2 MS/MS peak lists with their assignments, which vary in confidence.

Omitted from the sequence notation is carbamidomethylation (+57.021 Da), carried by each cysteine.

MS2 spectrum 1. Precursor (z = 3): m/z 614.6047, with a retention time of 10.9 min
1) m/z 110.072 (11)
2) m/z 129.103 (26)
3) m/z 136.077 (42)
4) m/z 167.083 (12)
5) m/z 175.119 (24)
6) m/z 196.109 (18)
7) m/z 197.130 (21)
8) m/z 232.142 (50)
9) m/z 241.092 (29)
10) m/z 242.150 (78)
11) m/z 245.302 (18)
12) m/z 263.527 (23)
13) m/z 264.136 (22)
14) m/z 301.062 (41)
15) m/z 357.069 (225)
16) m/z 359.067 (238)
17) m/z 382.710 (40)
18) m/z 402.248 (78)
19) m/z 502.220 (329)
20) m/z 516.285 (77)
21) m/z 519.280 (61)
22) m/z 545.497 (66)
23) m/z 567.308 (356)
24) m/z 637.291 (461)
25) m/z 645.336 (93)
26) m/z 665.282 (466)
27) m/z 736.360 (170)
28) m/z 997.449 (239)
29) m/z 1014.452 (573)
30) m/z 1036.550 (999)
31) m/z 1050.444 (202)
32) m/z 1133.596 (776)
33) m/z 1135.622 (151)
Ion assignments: y1 (175.119), y2 (232.142), y4 (402.248), y5 (516.285), y6 (645.336), b4 (502.220), b5 (665.282), b9 (1050.444), a5 (637.291), immonium Y (136.077)
Likeliest peptide: RCANYVN[+0.9840]GNM[+15.9949]ENAVGR (70%); alternatively RCANYVNGN[+0.9840]M[+15.9949]ENAVGR (15%); alternatively something else (15%)

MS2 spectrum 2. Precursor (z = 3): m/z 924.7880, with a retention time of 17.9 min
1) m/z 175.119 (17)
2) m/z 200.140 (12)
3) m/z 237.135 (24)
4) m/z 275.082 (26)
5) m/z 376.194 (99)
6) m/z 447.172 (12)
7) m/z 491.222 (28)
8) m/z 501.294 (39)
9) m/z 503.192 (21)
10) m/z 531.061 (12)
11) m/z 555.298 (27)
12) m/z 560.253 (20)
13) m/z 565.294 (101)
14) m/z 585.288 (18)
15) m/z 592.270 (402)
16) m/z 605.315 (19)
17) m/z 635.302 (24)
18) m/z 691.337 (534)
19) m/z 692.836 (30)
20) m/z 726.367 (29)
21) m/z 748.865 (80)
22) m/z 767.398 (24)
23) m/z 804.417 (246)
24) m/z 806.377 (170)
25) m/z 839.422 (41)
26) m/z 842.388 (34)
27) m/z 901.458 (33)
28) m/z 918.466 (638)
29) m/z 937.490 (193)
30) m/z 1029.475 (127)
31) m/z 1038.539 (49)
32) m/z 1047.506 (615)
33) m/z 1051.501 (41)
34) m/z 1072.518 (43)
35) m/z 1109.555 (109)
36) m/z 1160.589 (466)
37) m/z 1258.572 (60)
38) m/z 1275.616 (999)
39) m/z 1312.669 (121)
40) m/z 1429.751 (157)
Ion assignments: y1 (175.119), y3 (376.194), y4 (491.222), y5 (592.270), y6 (691.337), y7 (804.417), y8 (918.466), y9 (1047.506), y10 (1160.589), y11 (1275.616), b7 (767.398), b9 (937.490), b10 (1038.539), b11^2+ (555.298), b12^2+ (635.302), b14^2+ (748.865), b15^2+ (806.377), y11-NH3 (1258.572), b5-H2O (565.294), int CN (275.082), int CNLD (503.192)
Likeliest peptide: VAM[+15.9949]KHPSAVTACNLDLENLVTDSNR picked at isotope +1 (98%)
Modified residues: oxidation on M3
Explained intensity: 84%
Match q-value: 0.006

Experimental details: Enzymatic digestion was performed using trypsin.